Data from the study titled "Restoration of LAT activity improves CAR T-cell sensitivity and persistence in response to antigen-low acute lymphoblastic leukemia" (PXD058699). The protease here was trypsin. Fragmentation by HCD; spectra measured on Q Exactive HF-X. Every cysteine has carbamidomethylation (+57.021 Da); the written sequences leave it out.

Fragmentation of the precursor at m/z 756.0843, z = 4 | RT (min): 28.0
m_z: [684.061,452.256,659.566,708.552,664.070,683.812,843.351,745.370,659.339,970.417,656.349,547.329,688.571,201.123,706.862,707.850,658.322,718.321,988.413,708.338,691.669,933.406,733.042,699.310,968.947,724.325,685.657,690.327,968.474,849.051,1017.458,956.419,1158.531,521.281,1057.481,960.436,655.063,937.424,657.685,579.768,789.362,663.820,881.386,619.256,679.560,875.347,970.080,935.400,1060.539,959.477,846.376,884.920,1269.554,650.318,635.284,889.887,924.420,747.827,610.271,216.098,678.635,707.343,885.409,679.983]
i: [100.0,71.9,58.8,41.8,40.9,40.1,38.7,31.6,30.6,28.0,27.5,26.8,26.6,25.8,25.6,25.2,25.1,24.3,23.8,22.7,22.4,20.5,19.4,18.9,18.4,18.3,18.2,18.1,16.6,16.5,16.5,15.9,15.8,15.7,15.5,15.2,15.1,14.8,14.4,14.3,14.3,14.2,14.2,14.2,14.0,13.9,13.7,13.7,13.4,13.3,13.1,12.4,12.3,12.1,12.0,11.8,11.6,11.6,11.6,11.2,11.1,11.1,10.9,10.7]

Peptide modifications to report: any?
Yes. To report: oxidation on M6, phosphorylation on S23 and a heavy SILAC label on R27.

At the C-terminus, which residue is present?
Arginine, R.

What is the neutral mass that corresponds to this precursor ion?
Neutral mass = 4 × (m/z − 1.00728) = 3020.308 Da.

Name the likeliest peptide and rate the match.
LSQNSM[Oxidation]HSSPASSNYQQTTISHS[Phospho]PSSR[Label:13C(6)]
ID confidence: firm, 98%

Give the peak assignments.
452.256: y4
619.256: y5 +S[Phospho]
843.351: y7 +SH
956.419: y8 +I
1057.481: y9 +T
1158.531: y10 +T
579.768: y10²⁺
789.362: y13²⁺ +YQQ
846.376: y14²⁺ +N
889.887: y15²⁺ +S
933.406: y16²⁺ +S
968.947: y17²⁺ +A
1017.458: y18²⁺ +P
678.635: y18³⁺
970.080: y26³⁺
201.123: b2 +LS
988.413: b9
521.281: y5-H3PO4
745.370: y7-H3PO4
1060.539: y10-H3PO4
1269.554: y11-NH3
635.284: y11-NH3²⁺
699.310: y12-NH3²⁺
881.386: y15-NH3²⁺
924.420: y16-H2O²⁺
968.474: y18-H3PO4²⁺
970.417: b9-H2O

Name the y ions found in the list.
y4, y5, y7, y8, y9, y10, y13, y14, y15, y16, y17, y18 and y26.